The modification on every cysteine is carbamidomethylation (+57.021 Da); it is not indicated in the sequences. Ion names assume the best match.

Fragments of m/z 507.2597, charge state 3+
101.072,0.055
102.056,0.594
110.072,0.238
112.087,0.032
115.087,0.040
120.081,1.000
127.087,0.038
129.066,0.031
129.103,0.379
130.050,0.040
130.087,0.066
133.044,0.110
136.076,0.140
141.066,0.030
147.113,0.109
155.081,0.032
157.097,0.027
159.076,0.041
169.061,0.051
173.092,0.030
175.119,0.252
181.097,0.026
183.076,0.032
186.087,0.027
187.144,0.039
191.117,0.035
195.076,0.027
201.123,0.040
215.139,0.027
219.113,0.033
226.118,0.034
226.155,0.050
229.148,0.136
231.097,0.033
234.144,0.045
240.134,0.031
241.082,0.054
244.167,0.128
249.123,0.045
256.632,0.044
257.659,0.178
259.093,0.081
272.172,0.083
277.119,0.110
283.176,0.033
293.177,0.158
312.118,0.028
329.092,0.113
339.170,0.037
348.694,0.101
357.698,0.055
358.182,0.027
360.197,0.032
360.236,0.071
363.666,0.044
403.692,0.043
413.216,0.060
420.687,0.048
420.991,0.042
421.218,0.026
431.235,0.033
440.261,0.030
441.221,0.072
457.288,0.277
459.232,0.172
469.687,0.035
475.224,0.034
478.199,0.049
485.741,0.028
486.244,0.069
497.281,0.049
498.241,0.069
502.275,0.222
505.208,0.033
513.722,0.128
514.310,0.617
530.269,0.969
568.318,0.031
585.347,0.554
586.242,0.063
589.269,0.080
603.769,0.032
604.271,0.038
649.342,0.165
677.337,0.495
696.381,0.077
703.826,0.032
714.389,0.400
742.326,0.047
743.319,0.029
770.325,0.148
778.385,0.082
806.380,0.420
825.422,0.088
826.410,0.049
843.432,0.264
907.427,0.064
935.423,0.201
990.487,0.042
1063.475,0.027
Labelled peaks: 175.119 [y1]; 360.236 [y3]; 457.288 [y4]; 229.148 [y4++]; 514.310 [y5]; 257.659 [y5++]; 585.347 [y6]; 293.177 [y6++]; 714.389 [y7]; 357.698 [y7++]; 843.432 [y8]; 358.182 [b4]; 459.232 [b5]; 530.269 [b6]; 677.337 [b7]; 339.170 [b7++]; 806.380 [b8]; 403.692 [b8++]; 935.423 [b9]; 1063.475 [b11]; 440.261 [y4-NH3]; 497.281 [y5-NH3]; 568.318 [y6-NH3]; 696.381 [y7-H2O]; 348.694 [y7-H2O++]; 825.422 [y8-H2O]; 826.410 [y8-NH3]; 413.216 [y8-H2O++]; 441.221 [b5-H2O]; 256.632 [b6-H2O++]; 431.235 [a5]; 502.275 [a6]; 649.342 [a7]; 778.385 [a8]; 907.427 [a9]; 101.072 [AG-CO internal]; 127.087 [GP-CO internal]; 129.066 [AG internal]; 141.066 [GT-H2O internal]; 155.081 [GP internal]; 159.076 [GT internal]; 173.092 [TA internal]; 191.117 [AF-CO internal]; 219.113 [AF internal]; 226.118 [AGP internal]; 231.097 [EE-CO internal]; 241.082 [EE-H2O internal]; 249.123 [FE-CO internal]; 259.093 [EE internal]; 277.119 [FE internal]; 283.176 [PGK internal]; 102.056 [Imm-E]; 112.087 [Imm-R-NH3]; 120.081 [Imm-F]
Best hit: RGSGTAFEEAGPGKR
ID confidence: confident, 99%
Molecular formula: C63H102N22O22
Calculated monoisotopic mass: 1518.7539 Da
Precursor error: +2.2 ppm
Cleavages seen: 10 of 14
Protein match: Titin-like isoform X3 (LOC116288075, A0A6P8HDK5)
Protein positions: 1652-1666
Neutral mass: 1518.757 Da
Order not fixed by the main ion series: R1-G4, G13-K14

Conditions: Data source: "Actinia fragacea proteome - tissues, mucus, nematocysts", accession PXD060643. Taxon: Actinia fragacea. The proteins were cleaved with trypsin. Instrument used: Q Exactive HF. Fragmentation used: HCD.